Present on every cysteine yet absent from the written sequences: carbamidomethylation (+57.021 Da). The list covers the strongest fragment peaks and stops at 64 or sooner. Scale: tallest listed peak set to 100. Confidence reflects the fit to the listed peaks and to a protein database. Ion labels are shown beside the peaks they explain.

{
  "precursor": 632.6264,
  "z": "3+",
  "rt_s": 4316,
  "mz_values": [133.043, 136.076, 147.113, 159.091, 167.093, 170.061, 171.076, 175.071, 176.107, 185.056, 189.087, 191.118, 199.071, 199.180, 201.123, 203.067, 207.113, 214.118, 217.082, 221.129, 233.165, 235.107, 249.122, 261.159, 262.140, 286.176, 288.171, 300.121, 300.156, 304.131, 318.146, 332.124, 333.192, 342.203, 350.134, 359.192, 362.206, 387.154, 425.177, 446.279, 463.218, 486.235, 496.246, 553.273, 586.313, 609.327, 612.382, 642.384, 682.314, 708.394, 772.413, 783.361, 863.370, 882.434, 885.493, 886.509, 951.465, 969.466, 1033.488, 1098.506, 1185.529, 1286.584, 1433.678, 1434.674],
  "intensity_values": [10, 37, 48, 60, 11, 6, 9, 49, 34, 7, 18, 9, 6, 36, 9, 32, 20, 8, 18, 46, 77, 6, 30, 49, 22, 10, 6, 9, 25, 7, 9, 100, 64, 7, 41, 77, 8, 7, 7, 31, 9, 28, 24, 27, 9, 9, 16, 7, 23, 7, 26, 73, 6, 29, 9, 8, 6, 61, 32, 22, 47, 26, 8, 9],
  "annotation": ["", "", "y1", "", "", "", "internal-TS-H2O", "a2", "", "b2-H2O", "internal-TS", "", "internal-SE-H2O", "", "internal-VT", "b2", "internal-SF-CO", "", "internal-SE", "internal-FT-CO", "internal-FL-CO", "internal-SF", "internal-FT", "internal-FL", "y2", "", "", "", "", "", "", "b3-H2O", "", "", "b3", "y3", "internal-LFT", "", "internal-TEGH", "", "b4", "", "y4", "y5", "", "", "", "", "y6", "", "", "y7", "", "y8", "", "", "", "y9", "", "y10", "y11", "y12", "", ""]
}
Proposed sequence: DSFLFTSESVTEGHPDK
Estimated confidence: 0.99
Runners-up: none
Modifications: none
Elemental formula: C83H122N20O31
Calculated mass: 1894.8585 Da
Explained intensity: 64%
Backbone bonds with an ion: 15 of 16
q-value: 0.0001
Precursor neutral mass: 1894.857 Da
Order taken from the database: D1-S2
Probably co-isolated: GGVYLCGGIIPR/2 at m/z 631.34, with b3 214.118, y6 612.382, y7 772.413, y8 885.493

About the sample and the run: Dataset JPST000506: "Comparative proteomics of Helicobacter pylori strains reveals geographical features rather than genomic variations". Conditions of this sample: organism: Helicobacter pylori. Enzyme: trypsin.